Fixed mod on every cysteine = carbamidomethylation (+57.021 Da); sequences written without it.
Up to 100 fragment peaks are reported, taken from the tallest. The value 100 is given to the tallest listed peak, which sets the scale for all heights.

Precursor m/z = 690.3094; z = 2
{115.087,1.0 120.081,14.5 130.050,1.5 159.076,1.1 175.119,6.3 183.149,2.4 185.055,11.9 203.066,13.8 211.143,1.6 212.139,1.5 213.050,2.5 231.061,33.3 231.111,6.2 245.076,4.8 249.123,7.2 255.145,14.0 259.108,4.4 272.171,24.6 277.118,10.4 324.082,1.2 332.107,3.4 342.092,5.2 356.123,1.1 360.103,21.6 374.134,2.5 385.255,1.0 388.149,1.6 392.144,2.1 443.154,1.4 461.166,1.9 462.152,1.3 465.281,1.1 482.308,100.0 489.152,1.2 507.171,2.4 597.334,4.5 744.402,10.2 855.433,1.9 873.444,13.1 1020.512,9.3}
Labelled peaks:
- y1 +R, 175.119
- y2 +P, 272.171
- y3 +I, 385.255
- y4 +P, 482.308
- y5 +D, 597.334
- y6 +F, 744.402
- y7 +E, 873.444
- y8 +F, 1020.512
- b2 +DD, 231.061
- b3 +E, 360.103
- b4 +F, 507.171
- y2-NH3, 255.145
- y4-NH3, 465.281
- y7-H2O, 855.433
- b2-H2O, 213.050
- b3-H2O, 342.092
- a2, 203.066
- a3, 332.107
- internal PI-CO, 183.149
- internal PI, 211.143
- internal DE, 245.076
- internal EF-CO, 249.123
- internal EF-H2O, 259.108
- internal EF, 277.118
- internal DEF-H2O, 374.134
- internal DEF, 392.144
- Imm-F, 120.081
Top hit: DDEFEFDPIPR
Confidence in the match: 0.99
Modified residues: none; Precursor error: +0.1 ppm; Explained intensity: 91%; Bonds covered: 9 of 10; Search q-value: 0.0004; Protein: 18S rRNA (pseudouridine-N1)-methyltransferase (LOC118262570, A0A2H1W0H8); Location: 11-21; Neutral mass: 1378.604 Da

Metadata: The study covers Spodoptera frugiperda and Trichoplusia ni. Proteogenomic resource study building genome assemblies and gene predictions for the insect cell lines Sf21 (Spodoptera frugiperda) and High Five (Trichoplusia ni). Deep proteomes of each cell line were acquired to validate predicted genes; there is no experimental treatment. Conditions of this sample: strain: Sf21; material: cells; extract: tryptic peptides, high pH reversed-phase prefractionated; method: MaxQuant Andromeda peak list, HCD FTMS. Digestion was done with trypsin. Note that fragments of known charge are reported as if singly charged.